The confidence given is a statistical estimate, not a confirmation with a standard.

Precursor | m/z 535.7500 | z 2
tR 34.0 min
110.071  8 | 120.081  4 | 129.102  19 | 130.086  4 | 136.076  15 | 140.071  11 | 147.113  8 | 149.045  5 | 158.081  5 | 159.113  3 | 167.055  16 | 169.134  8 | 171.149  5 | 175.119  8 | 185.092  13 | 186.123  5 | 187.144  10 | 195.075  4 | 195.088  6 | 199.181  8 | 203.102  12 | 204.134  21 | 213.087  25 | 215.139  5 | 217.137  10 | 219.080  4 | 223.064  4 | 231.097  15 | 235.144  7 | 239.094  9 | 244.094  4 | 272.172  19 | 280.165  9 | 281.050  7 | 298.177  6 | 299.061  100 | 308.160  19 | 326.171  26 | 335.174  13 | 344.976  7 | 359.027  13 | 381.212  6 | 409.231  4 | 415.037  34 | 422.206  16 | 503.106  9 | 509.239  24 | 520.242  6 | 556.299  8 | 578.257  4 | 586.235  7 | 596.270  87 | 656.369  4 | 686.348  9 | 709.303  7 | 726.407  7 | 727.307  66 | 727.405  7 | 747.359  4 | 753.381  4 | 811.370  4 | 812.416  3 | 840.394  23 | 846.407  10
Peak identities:
  596.270 y6
  727.307 y7
  326.171 b3-H2O
  213.087 b2-H2O
  509.239 y5
  840.394 y8
  204.134 y2
  129.102 y1-H2O
  422.206 y4
  231.097 b2
  335.174 y3
  203.102 a2
  187.144 internal-TI-CO
  147.113 y1
  709.303 y7-H2O
  215.139 internal-TI
  186.123 y2-H2O
  578.257 y6-H2O
  219.080 internal-MS
  130.086 y1-NH3
Assignment: ETIMSSSMGK (90%)
Formula: C42H75N11O17S2; Monoisotopic mass: 1069.4784 Da; Share of listed intensity explained: 46%; Taxon: Homo sapiens

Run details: Organism: Homo sapiens. Acquired with HCD fragmentation.